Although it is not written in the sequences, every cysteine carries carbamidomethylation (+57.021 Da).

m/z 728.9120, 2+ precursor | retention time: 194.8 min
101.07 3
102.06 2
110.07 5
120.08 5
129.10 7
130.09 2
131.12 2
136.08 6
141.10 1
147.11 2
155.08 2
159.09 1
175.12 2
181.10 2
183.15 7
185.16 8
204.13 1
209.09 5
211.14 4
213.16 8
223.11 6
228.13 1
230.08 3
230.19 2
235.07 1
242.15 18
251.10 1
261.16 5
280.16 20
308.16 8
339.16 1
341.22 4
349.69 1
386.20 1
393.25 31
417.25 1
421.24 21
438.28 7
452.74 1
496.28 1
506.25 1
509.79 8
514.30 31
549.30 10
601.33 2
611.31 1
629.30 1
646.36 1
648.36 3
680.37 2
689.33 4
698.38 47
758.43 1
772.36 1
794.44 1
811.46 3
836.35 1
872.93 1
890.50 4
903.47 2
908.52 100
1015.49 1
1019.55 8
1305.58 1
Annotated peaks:
147.11 → y1 +K
204.13 → y2 +G
261.16 → y3 +G
417.25 → y5 +GV
514.30 → y6 +P
601.33 → y7 +S
698.38 → y8 +P
349.69 → y8++
811.46 → y9 +L
908.52 → y10 +P
209.09 → b2 +[Gln->pyro-Glu]-QP
308.16 → b3 +V
421.24 → b4 +L
549.30 → b5 +Q
646.36 → b6 +P
129.10 → y1-H2O
130.09 → y1-NH3
680.37 → y8-H2O
794.44 → y9-NH3
1019.55 → y11-NH3
509.79 → y11-H2O++
181.10 → a2
280.16 → a3
393.25 → a4
155.08 → int PG
183.15 → int PL-CO
185.16 → int VL-CO
211.14 → int PL
213.16 → int VL
242.15 → int LQ
339.16 → int PSPG
341.22 → int VLQ
101.07 → Q immonium
Matches:
1. [Gln->pyro-Glu]-QPVLQPLPSPGVGGK: almost certain
PTMs: cyclisation to pyroglutamate on the N-terminus
Theoretical neutral mass: 1455.8086 Da
Mass error: +0.6 ppm
From protein: Collagen alpha-3(VI) chain (COL6A3, P12111)
Location: 1217-1231
Species: Homo sapiens
Precursor neutral mass: 1455.809 Da
Stretches of unproven order: Q1-P2, G11-V12

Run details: Sample: Homo sapiens. Sample details: fraction: 10. The experiment used HCD for fragmentation.